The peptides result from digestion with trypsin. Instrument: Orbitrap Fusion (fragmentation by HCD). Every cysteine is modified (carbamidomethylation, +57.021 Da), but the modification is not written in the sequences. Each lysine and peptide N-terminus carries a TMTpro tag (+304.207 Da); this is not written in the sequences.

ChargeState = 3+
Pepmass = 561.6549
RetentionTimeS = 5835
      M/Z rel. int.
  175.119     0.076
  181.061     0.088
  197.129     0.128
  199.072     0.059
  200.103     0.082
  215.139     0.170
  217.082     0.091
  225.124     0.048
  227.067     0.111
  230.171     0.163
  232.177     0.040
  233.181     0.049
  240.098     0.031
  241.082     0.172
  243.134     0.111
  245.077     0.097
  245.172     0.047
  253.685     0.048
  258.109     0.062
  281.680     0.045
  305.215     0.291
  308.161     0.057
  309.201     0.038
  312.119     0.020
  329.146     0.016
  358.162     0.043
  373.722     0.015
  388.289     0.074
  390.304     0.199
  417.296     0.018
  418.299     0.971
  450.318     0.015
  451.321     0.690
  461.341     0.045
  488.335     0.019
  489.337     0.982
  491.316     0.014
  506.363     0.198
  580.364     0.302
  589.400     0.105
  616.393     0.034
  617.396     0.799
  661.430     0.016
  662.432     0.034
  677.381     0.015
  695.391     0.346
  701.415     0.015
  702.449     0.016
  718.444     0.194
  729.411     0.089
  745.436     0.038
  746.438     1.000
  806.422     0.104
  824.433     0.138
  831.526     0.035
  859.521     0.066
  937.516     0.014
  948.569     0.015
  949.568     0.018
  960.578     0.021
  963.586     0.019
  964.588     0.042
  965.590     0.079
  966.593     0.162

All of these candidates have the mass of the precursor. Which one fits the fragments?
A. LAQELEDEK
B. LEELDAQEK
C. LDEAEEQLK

Candidate A: LAQELEDEK. b and y ion matches: 10 for A, 3 for B and 2 for C.

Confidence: 0.99
Fragment assignments:
m/z 746.438: b4
m/z 489.337: b2
m/z 418.299: b1
m/z 617.396: b3
m/z 451.321: y1
m/z 695.391: y3
m/z 580.364: y2
m/z 305.215: intact tag
m/z 390.304: a1
m/z 718.444: a4
m/z 215.139: int EL-CO
m/z 824.433: y4
m/z 243.134: int EL
m/z 227.067: int ED-H2O
m/z 589.400: a3
m/z 806.422: y4-H2O
m/z 245.077: int ED
m/z 217.082: int ED-CO
m/z 729.411: b4-NH3
m/z 200.103: int AQ
m/z 859.521: b5
m/z 258.109: int QE
m/z 225.124: int EL-H2O
m/z 281.680: y2-H2O++
m/z 461.341: a2
m/z 358.162: int LED
m/z 831.526: a5
m/z 240.098: int QE-H2O
m/z 329.146: int AQE
m/z 677.381: y3-H2O
m/z 937.516: y5